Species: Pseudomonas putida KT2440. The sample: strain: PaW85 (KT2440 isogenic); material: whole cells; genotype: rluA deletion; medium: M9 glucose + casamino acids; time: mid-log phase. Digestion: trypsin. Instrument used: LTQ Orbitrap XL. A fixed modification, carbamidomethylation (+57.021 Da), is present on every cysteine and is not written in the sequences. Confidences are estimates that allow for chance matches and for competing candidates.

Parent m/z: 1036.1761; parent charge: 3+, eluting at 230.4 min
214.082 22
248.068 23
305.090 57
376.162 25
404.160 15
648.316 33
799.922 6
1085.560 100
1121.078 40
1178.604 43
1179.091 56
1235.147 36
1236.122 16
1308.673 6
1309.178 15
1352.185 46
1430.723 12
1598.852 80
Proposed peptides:
#1 SCGVSFLDAPTEMLPAALHYLGKPTDSTK, strong
Mods: only the fixed ones; Chemical formula: C137H216N34O44S2; Theoretical neutral mass: 3105.5151 Da; Bond coverage: 10 of 28; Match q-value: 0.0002; From protein: Spermidine/putrescine ABC transporter-periplasmic subunit (spuD, Q88CJ9); Taxon: Pseudomonas putida
Marked peaks:
214.082 22 unassigned
248.068 23 b2
305.090 57 b3
376.162 25 a4
404.160 15 b4
648.316 33 y6
799.922 6 y15++
1085.560 100 y20++
1121.078 40 y21++
1178.604 43 y22++
1179.091 56 unassigned
1235.147 36 y23++
1236.122 16 unassigned
1308.673 6 y24++
1309.178 15 y24++ 13C
1352.185 46 y25++
1430.723 12 unassigned
1598.852 80 y15